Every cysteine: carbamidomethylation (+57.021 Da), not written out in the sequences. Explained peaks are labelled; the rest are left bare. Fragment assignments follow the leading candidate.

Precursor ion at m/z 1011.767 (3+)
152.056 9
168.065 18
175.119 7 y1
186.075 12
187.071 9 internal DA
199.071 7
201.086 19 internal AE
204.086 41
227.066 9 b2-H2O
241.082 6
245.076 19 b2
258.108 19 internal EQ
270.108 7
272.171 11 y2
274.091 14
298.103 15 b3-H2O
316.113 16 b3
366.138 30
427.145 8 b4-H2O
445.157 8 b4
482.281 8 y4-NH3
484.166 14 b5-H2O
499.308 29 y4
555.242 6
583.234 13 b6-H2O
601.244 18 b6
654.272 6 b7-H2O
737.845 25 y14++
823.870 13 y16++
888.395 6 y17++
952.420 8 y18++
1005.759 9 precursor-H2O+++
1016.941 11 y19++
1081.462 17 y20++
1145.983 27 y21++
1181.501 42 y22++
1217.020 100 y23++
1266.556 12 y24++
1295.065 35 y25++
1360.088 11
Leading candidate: EDAEGVAAEEEQEGDSGEQETGATDARPR
Posterior probability: 99%
PTMs: none | Formula: C118H185N37O57 | Backbone bonds with an ion: 16 of 28

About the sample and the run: Proteins were subjected to digestion with trypsin. Fragment ions were generated by HCD.